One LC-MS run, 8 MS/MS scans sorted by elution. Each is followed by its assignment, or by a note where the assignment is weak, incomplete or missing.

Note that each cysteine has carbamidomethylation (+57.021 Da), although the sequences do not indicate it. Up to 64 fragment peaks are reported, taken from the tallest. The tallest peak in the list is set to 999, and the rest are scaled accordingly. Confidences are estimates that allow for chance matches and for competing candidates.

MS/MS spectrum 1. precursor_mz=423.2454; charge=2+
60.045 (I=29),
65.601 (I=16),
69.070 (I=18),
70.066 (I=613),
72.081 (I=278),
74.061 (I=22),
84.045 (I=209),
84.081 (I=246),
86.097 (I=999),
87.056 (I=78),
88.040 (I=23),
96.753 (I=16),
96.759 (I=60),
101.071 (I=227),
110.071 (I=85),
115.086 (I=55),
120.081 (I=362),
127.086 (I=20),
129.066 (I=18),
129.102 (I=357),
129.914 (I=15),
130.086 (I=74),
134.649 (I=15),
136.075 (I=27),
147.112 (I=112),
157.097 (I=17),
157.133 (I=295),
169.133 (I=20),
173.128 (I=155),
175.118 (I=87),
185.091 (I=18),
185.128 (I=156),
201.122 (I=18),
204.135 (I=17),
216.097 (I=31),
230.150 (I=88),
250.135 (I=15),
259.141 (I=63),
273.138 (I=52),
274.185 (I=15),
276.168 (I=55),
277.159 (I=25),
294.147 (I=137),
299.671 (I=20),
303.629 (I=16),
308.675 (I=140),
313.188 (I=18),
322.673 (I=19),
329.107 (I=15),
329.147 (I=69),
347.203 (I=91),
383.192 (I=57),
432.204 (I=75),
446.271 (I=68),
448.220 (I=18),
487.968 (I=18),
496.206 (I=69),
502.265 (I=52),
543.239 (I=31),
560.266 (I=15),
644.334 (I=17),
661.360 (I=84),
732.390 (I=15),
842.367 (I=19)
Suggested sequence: IANTVATR, probability 0.99
Calculated mass: 844.4767 Da
Intensity explained: 38%
Bonds covered: 5 of 7
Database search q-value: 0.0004
Annotation: {"175.118": "y1", "276.168": "y2", "347.203": "y3", "446.271": "y4", "661.360": "y6", "185.128": "b2", "259.141": "y2-NH3", "644.334": "y6-NH3", "322.673": "y6-NH3^2", "383.192": "b4-NH3", "157.133": "a2", "72.081": "immonium V", "74.061": "immonium T", "86.097": "immonium L/I", "87.056": "immonium N"}

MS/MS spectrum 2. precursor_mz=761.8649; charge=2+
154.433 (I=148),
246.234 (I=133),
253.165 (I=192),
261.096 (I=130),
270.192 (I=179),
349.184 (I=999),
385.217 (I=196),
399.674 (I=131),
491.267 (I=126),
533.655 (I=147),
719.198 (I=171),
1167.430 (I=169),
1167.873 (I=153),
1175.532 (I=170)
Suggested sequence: LRDTYPANAGDSSR, probability 0.60
Annotation: {"349.184": "y3", "270.192": "b2", "385.217": "b3", "253.165": "b2-NH3"}

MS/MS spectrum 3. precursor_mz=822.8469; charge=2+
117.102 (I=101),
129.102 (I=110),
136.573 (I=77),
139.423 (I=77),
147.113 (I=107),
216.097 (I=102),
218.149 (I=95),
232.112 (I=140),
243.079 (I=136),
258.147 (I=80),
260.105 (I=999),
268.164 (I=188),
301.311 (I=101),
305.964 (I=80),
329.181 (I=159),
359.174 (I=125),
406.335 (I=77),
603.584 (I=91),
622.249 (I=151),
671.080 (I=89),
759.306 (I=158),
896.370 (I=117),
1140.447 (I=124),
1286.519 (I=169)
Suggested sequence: VCVFGDAHHCDEAK, probability 0.99
Calculated mass: 1643.6821 Da
Intensity explained: 64%
Bonds covered: 7 of 13
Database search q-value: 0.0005
Annotation: {"147.113": "y1", "218.149": "y2", "622.249": "y5", "759.306": "y6", "896.370": "y7", "1286.519": "y11", "260.105": "b2", "359.174": "b3", "129.102": "y1-H2O", "329.181": "y3-H2O", "232.112": "a2"}

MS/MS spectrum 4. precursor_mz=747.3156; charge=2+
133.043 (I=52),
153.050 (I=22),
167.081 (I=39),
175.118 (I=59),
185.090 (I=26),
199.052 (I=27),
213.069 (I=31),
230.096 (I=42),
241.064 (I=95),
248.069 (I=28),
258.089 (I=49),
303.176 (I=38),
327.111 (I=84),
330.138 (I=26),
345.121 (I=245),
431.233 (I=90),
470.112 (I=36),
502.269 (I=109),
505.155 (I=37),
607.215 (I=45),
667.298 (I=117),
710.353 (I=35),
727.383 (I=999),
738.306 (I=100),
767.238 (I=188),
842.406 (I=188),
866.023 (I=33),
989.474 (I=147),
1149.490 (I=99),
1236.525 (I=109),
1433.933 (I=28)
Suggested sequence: CPSCFDPQAQQR, probability 0.99
Calculated mass: 1492.6187 Da
Intensity explained: 91%
Bonds covered: 10 of 11
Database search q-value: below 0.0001
Annotation: {"175.118": "y1", "303.176": "y2", "431.233": "y3", "502.269": "y4", "727.383": "y6", "842.406": "y7", "989.474": "y8", "1149.490": "y9", "1236.525": "y10", "667.298": "y11^2", "258.089": "b2", "345.121": "b3", "505.155": "b4", "767.238": "b6", "710.353": "y6-NH3", "327.111": "b3-H2O", "133.043": "a1", "230.096": "a2", "738.306": "p-H2O^2", "167.081": "PS-H2O internal", "185.090": "PS internal", "248.069": "SC internal", "607.215": "PSCFD internal"}

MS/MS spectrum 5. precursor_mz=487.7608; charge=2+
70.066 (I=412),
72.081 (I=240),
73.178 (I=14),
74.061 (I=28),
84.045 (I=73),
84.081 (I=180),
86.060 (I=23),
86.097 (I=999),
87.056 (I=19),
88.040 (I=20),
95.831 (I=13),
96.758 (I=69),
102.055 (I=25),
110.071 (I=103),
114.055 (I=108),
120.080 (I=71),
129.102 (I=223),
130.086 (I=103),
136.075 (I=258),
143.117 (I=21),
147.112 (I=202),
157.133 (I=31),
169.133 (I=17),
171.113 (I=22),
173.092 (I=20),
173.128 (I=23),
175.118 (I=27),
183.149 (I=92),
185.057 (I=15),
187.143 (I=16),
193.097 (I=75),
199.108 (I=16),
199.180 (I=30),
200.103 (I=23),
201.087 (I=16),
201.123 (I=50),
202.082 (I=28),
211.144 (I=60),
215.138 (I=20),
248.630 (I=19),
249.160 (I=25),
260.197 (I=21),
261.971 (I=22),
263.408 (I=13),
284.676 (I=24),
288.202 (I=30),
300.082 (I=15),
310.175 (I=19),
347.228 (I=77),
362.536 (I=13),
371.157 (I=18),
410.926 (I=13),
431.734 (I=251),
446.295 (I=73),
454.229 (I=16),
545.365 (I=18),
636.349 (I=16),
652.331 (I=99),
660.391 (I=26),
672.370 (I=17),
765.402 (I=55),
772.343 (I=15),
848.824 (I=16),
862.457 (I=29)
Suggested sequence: [Acetyl]-ASNDVVSIK, probability 0.99
Calculated mass: 973.5080 Da
Intensity explained: 53%
Bonds covered: 8 of 8
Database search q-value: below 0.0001
Annotation: {"147.112": "y1", "260.197": "y2", "347.228": "y3", "446.295": "y4", "545.365": "y5", "660.391": "y6", "114.055": "b1", "201.087": "b2", "129.102": "y1-H2O", "130.086": "y1-NH3", "215.138": "y4-NH3^2", "86.060": "a1", "173.092": "a2", "173.128": "SI-CO internal", "201.123": "SI internal", "202.082": "SN internal", "72.081": "immonium V", "84.081": "immonium K-NH3", "86.097": "immonium L/I", "87.056": "immonium N", "88.040": "immonium D"}

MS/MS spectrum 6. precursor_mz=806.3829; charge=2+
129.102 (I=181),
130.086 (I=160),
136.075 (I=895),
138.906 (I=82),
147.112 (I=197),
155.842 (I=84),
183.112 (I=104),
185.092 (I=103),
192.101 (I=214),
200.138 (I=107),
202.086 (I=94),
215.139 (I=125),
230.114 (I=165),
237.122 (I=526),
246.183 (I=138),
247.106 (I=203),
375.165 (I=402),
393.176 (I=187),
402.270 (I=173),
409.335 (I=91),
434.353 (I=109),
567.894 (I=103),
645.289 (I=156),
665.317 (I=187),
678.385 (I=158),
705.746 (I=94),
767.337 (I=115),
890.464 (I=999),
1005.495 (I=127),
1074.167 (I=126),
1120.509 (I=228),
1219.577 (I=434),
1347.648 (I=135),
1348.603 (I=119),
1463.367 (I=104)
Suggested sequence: YTQVDDPDFEGVVK, probability 0.99
Calculated mass: 1610.7464 Da
Intensity explained: 76%
Bonds covered: 9 of 13
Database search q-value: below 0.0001
Annotation: {"147.112": "y1", "246.183": "y2", "402.270": "y4", "678.385": "y6", "890.464": "y8", "1005.495": "y9", "1120.509": "y10", "1219.577": "y11", "1347.648": "y12", "393.176": "b3", "129.102": "y1-H2O", "130.086": "y1-NH3", "665.317": "y12-H2O^2", "247.106": "b2-H2O", "375.165": "b3-H2O", "237.122": "a2", "230.114": "TQ internal", "645.289": "PDFEGV internal", "136.075": "immonium Y"}

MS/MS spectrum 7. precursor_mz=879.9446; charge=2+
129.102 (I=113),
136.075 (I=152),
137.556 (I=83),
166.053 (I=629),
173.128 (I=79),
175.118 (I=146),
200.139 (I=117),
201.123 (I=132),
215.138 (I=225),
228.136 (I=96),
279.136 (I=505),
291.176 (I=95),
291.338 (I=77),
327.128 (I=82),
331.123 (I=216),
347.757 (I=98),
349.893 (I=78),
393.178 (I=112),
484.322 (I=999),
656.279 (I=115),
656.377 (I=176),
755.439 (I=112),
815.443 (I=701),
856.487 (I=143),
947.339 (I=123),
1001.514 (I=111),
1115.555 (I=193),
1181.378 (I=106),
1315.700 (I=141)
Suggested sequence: SGADLTVNWPGNTWIK, probability 0.90
Calculated mass: 1757.8737 Da
Intensity explained: 22%
Bonds covered: 4 of 15
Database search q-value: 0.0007
Annotation: {"815.443": "y7", "1001.514": "y8", "1115.555": "y9", "331.123": "b4", "129.102": "y1-H2O"}

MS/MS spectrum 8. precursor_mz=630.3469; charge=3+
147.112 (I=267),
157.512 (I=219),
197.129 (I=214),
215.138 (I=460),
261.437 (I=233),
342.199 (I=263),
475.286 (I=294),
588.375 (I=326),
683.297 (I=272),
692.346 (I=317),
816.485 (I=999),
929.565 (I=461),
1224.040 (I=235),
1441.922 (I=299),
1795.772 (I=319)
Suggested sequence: EIVDNEFILDLLTNLK, probability 0.90
Calculated mass: 1888.0193 Da
Intensity explained: 65%
Bonds covered: 6 of 15
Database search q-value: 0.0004
Annotation: {"147.112": "y1", "475.286": "y4", "588.375": "y5", "816.485": "y7", "929.565": "y8", "342.199": "b3", "683.297": "b6-NH3", "215.138": "a2"}

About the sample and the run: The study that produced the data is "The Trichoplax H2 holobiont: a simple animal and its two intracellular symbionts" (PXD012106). This one is from Trichoplax sp. H2. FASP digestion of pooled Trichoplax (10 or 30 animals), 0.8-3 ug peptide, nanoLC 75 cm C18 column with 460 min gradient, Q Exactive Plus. Conditions of this sample: material: whole animals. Protease: trypsin. Which fragmentation method? HCD.